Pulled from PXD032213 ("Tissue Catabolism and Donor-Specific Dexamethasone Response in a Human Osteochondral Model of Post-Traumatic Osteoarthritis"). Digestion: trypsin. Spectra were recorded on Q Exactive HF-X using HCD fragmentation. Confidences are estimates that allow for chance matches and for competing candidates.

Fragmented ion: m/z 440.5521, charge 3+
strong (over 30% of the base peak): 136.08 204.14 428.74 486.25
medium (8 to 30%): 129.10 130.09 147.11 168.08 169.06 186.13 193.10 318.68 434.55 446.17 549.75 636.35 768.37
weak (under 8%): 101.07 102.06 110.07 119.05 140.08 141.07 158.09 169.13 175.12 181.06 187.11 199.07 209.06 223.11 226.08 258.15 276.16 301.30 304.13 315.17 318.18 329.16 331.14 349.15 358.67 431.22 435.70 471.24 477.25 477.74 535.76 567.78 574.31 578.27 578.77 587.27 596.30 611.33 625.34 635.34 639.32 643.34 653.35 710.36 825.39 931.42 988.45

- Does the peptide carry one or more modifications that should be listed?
  Yes, specifically deamidation on N4.

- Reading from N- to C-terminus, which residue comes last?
  Residue: lysine (K).

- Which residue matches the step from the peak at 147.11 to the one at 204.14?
  That is a gap of 57.03, so it matches glycine (G) (residue mass 57.02).

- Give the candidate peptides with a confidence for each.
  QGYN[Deamidated]GRPNVEGK, probability 99%

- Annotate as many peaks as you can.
  imm. Y (136.08), y9++ (486.25), y8++ (428.74), y2 (204.14), y1-H2O (129.10), precursor-H2O+++ (434.55), y1 (147.11), y1-NH3 (130.09), b2-H2O (168.08), b10-H2O++ (549.75), b2-NH3 (169.06), b4-H2O (446.17), y2-H2O (186.13), a1 (101.07), y9-NH3++ (477.74), y3-H2O (315.17), imm. E (102.06), y10++ (567.78), y9-H2O++ (477.25), y11++ (596.30), y6 (643.34), b11++ (587.27), b8-H2O++ (435.70), b3-H2O (331.14), internal N[Deamidated]GR (329.16), b11-H2O++ isotope (578.77), a2 (158.09), y6-H2O (625.34), b3 (349.15), b11-H2O++ (578.27), y2-NH3 (187.11)

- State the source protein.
  Fibronectin type III domain-containing protein 1 (FNDC1, Q4ZHG4), residues 1322 to 1333.